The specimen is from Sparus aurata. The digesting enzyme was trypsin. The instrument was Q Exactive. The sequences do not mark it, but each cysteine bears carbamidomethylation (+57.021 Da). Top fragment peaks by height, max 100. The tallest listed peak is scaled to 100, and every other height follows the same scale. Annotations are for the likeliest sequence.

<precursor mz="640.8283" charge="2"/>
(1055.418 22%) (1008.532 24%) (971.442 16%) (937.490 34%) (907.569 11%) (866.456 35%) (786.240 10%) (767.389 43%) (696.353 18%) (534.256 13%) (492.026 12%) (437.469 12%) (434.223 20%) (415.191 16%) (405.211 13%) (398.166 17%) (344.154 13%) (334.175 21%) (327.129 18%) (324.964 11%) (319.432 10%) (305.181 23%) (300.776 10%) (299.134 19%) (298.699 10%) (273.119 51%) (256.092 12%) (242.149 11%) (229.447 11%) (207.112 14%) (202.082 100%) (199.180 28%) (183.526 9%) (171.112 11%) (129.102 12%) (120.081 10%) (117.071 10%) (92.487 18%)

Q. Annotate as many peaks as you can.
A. y3 (305.181) | y4 (434.223) | y6 (696.353) | y7 (767.389) | y8 (866.456) | y9 (937.490) | y10 (1008.532) | b2 (202.082) | b3 (273.119) | b4 (344.154) | b5 (415.191) | y1-H2O (129.102) | b3-NH3 (256.092) | b4-NH3 (327.129) | b5-NH3 (398.166) | int. AV (171.112) | int. AAV (242.149) | int. VAY (334.175) | int. AVAY (405.211)

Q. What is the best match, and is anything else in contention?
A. SNAAAVAYVEASK
Confidence in the match: 0.99
Other contenders: none

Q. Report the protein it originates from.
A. ATP synthase subunit d, mitochondrial (ATP5PD, A0A671Z023), residues 97 to 109.

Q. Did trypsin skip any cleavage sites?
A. The peptide contains none.

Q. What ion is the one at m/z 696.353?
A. m/z 696.353 corresponds to y6, i.e. the last 6 residues (YVEASK), charge 1+.

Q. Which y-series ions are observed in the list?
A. y3, y4, y6, y7, y8, y9 and y10.